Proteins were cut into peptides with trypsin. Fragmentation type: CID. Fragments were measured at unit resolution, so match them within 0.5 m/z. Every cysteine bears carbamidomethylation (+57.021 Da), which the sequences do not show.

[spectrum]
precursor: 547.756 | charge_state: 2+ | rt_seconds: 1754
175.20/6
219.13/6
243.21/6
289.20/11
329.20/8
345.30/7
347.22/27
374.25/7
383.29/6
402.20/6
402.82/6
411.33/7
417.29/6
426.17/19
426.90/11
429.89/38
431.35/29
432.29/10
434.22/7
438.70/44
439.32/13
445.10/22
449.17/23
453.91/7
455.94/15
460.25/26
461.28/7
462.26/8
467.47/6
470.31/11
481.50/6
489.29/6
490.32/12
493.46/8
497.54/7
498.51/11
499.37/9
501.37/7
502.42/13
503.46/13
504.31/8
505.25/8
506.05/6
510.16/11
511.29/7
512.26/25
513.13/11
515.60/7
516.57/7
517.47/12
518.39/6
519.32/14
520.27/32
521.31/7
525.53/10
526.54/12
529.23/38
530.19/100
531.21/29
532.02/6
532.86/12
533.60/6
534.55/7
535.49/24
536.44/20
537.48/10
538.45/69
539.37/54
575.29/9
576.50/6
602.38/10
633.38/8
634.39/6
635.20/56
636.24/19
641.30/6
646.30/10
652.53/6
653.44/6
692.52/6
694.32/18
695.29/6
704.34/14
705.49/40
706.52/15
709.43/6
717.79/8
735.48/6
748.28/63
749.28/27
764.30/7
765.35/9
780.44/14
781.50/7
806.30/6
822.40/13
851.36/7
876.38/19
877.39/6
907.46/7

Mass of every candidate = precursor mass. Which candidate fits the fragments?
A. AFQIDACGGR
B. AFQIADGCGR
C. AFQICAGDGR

(A)
Looking at matched b and y ions, we get 16 for A, 13 for B and 10 for C.

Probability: 0.99
Annotated peaks: precursor-H2O^2+ at 538.45, y7 at 748.28, y6 at 635.20, y8^2+ at 438.70, y5 at 520.27, b3 at 347.22, y7 13C at 749.28, b4 at 460.25, y9^2+ at 512.26, y4 at 449.17, y6 13C at 636.24, y8 at 876.38, y3 at 289.20, b6 at 646.30, b5 at 575.29, b3-H2O at 329.20, y5 13C at 521.31, b4 13C at 461.28, b7 at 806.30, b2 at 219.13, y8 13C at 877.39, y1 at 175.20